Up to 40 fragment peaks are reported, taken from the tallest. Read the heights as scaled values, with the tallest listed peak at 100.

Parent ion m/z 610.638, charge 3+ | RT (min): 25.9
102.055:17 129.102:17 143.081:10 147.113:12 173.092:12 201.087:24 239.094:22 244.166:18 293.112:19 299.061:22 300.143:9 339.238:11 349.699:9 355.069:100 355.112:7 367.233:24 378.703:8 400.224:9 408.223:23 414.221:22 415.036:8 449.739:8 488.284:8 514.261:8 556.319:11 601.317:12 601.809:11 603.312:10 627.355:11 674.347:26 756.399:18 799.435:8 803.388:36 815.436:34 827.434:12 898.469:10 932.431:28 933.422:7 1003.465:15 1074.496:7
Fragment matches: 147.11 [y1] | 488.28 [y5] | 603.31 [y6] | 674.35 [y7] | 803.39 [y8] | 932.43 [y9] | 1003.47 [y10] | 1074.50 [y11] | 556.32 [b5] | 627.36 [b6] | 756.40 [b7] | 378.70 [b7²⁺] | 827.43 [b8] | 414.22 [b8²⁺] | 898.47 [b9] | 449.74 [b9²⁺] | 514.26 [b10²⁺] | 129.10 [y1-H2O] | 799.44 [a8] | 102.06 [imm E]
Suggested sequence: RKAEAAEAAEEADNGAVK
Confidence: confident, 99%
Modified residues: none
Elemental formula: C74H124N24O30
Calculated monoisotopic mass: 1828.8915 Da
Intensity explained: 43%
Bonds covered: 10 of 17
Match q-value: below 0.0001
Protein match: Nop domain-containing protein (AXG93_3105s1200, A0A176WKQ4)
Residues: 605-622
Residues the ladder does not order: R1-A5, N14-V17

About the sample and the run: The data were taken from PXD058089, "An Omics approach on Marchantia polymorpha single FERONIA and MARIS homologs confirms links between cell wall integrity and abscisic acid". This one is from Marchantia polymorpha. Sample details: run type: fraction series; material: thallus with rhizoids; pooled conditions: Tak-1, Tak-2, Mpfer-1, Mpmri-1; extract: strong cation exchange fractionation; fraction: SCX fraction 8. The enzyme used for digestion was trypsin. Spectra were acquired by HCD fragmentation; the instrument was Q Exactive Plus.